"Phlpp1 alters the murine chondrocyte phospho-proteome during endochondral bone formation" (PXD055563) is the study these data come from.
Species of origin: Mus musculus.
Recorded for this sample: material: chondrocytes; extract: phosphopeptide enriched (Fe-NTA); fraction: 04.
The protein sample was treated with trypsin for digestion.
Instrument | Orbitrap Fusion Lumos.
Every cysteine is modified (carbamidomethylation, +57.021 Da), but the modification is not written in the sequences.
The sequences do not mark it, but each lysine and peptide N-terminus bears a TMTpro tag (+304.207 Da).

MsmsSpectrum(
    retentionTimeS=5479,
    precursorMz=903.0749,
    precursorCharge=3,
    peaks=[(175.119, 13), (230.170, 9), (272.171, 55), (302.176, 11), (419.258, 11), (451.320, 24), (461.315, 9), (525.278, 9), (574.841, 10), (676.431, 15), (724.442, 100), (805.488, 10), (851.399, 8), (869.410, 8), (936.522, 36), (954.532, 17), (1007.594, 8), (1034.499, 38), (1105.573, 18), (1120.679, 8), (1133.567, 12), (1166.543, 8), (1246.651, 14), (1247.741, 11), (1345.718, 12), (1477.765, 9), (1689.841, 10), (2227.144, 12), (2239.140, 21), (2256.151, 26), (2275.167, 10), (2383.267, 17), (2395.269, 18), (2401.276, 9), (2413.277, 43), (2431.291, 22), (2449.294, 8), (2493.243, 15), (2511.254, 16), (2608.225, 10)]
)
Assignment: RPPS[Phospho]PDVIVLS[Phospho]DSEQPSS[Phospho]PR (probable); else RPPS[Phospho]PDVIVLS[Phospho]DSEQPS[Phospho]SPR (unlikely)
The fragments leave the site open.
Modified residues: phosphorylation on S4, phosphorylation on S11 and phosphorylation on S18
Share of listed intensity explained: 48%
Backbone bonds with an ion: 7 of 19
Protein match: Transcriptional repressor p66 alpha (Gatad2a, Q8CHY6)
Protein's organism: Mus musculus
Observed mass: 2706.203 Da
Fragment matches for the first candidate: 724.442 -> b4-H3PO4, 272.171 -> y2, 1034.499 -> b6, 936.522 -> b6-H3PO4, 1105.573 -> a7, 1246.651 -> b8, 175.119 -> y1, 1133.567 -> b7, 1345.718 -> b9, 1247.741 -> b9-H3PO4, 574.841 -> b8-H3PO4(2+), 525.278 -> y5-H3PO4, 461.315 -> b1, 869.410 -> y8-H3PO4